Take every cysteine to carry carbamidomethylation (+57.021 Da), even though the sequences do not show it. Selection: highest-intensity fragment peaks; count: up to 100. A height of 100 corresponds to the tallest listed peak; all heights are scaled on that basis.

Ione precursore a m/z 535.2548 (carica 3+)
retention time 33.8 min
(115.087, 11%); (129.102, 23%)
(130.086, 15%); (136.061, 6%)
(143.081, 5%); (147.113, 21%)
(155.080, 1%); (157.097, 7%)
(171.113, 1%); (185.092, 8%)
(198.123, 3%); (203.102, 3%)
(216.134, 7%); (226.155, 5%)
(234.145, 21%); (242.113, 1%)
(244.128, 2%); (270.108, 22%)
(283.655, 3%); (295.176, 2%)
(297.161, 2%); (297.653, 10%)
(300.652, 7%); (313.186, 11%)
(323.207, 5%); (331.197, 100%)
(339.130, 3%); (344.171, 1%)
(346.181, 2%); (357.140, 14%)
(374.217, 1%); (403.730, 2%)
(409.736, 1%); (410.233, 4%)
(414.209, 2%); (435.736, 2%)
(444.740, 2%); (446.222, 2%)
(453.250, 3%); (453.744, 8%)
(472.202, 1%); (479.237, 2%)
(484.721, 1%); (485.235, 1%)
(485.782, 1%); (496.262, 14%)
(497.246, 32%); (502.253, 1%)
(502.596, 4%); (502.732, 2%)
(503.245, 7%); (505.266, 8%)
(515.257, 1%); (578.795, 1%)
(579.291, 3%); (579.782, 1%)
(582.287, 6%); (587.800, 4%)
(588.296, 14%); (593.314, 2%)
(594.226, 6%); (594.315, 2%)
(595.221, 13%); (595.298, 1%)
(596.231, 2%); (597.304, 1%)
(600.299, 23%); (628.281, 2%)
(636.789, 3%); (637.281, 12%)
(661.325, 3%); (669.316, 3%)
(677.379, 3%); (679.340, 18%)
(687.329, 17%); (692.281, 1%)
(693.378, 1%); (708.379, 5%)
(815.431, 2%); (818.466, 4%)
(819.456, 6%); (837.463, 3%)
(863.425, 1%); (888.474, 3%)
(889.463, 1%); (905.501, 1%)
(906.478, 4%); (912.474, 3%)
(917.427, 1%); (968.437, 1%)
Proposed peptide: KPS(ph)LS(ph)EKKTNPSK - 40%; else KPSLS(ph)EKKT(ph)NPSK - 30%; else KPS(ph)LSEKKT(ph)NPSK - 20%
Too few site-determining ions to place the modification firmly.
Neutral mass: 1602.743 Da
Interpreted peaks (best match): 129.102 is y1-18, 130.086 is y1-17, 147.113 is y1, 157.097 is y3-18^2, 216.134 is y2-18, 226.155 is b2, 234.145 is y2, 295.176 is b3-98, 313.186 is y3-18, 331.197 is y3, 502.596 is parent-98^3, 588.296 is b10-98^2, 597.304 is y10-18^2, 628.281 is b10-18^2, 637.281 is b10^2

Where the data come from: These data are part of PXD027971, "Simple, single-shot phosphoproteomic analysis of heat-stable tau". Species in the dataset: Macaca mulatta and Rattus norvegicus. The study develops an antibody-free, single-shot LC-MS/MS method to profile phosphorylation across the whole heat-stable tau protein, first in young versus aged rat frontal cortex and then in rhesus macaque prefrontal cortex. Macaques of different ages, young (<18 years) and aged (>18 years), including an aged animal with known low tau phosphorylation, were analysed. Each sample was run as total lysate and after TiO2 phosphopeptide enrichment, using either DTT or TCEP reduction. Experimental condition: material: dorsolateral prefrontal cortex; time: 25.3 years of age; age group: aged; extract: heat-stable fraction, TiO2 phosphopeptide enrichment. Protein cleavage by trypsin. Instrument used: Q Exactive.